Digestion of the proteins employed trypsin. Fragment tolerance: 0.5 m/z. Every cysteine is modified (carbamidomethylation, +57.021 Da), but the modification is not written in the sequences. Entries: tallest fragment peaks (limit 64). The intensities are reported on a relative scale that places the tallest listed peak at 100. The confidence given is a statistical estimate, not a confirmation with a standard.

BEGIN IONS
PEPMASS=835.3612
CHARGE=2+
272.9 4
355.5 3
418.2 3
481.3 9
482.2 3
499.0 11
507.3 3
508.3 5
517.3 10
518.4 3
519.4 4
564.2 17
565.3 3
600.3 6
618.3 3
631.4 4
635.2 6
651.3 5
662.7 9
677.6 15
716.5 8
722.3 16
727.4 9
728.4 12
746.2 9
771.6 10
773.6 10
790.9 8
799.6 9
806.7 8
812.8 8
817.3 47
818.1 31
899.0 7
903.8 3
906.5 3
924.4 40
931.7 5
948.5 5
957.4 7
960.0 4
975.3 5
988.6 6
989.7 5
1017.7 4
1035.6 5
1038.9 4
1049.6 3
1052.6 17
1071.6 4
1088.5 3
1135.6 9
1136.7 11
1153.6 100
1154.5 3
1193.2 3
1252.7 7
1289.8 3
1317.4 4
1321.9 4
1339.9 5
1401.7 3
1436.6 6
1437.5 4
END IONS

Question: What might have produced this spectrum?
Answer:
- SENSVTQSDSASNESK - high, 99%

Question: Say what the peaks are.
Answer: 564.2 is y5; 635.2 is y6; 722.3 is y7; 924.4 is y9; 1052.6 is y10; 1153.6 is y11; 1252.7 is y12; 727.4 is y14++; 418.2 is b4; 517.3 is b5; 746.2 is b7; 948.5 is b9; 906.5 is y9-H2O; 1135.6 is y11-H2O; 499.0 is b5-H2O; 600.3 is b6-H2O; 728.4 is b7-H2O; 1088.5 is b11-H2O; 518.4 is b5 M+1; 565.3 is y5 M+1; 1154.5 is y11 M+1

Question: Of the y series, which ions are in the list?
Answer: y5, y6, y7, y9, y10, y11, y12 and y14.

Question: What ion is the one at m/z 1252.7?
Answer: m/z 1252.7 is due to y12, that is, the last 12 residues (VTQSDSASNESK), charge 1+.

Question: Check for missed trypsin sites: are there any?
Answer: No site was missed.